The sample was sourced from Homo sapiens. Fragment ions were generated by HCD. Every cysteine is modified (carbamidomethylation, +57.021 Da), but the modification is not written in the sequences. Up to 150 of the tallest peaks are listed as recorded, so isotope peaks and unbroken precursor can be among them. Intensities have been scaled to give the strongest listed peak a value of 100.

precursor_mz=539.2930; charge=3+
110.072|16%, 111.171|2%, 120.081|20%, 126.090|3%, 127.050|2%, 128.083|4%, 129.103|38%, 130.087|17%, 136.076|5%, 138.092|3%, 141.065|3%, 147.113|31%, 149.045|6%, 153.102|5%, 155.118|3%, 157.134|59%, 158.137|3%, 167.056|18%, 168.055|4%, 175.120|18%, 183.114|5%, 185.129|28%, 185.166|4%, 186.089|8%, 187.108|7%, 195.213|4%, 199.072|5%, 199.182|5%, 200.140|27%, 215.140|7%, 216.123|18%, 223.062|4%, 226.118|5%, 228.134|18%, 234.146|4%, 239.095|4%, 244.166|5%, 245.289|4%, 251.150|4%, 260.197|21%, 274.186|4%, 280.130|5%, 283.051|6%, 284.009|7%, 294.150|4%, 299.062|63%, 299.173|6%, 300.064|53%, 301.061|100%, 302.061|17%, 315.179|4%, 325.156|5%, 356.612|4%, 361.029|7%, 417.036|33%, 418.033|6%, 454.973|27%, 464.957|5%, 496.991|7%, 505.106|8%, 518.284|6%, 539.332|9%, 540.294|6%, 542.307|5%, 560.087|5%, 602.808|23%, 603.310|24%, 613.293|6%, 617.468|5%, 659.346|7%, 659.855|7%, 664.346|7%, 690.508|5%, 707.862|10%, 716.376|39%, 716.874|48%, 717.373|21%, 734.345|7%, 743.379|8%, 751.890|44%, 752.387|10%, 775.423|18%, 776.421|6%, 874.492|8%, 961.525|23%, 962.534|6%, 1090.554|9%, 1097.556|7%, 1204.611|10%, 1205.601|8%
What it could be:
1. LANLNESVEKEELK - 99%
Modifications: none; Chemical formula: C69H118N18O26; Intensity explained: 43%; Protein: Protein tyrosine phosphatase domain-containing protein 1 (PTPDC1, A2A3K4); Location: 597-610; Taxon: Homo sapiens; Residues whose order the peaks leave open: N5-E6, E9-K10
Interpreted peaks: y(1) = 147.113 | y(2) = 260.197 | y(4) = 518.284 | y(6) = 775.423 | y(7) = 874.492 | y(8) = 961.525 | y(10) = 1204.611 | y(10)^2 = 602.808 | y(11)^2 = 659.346 | y(12)^2 = 716.376 | y(13)^2 = 751.890 | b(2) = 185.129 | b(3) = 299.173 | y(1)-H2O = 129.103 | y(1)-NH3 = 130.087 | y(5)-NH3^2 = 315.179 | y(12)-NH3^2 = 707.862 | y(13)-NH3^2 = 743.379 | a(2) = 157.134 | a(2) isotope = 158.137 | y(10)^2 isotope = 603.310 | y(12)^2 isotope = 716.874 | y(12)^2 2nd isotope = 717.373 | y(13)^2 isotope = 752.387 | y(6) isotope = 776.421 | y(8) isotope = 962.534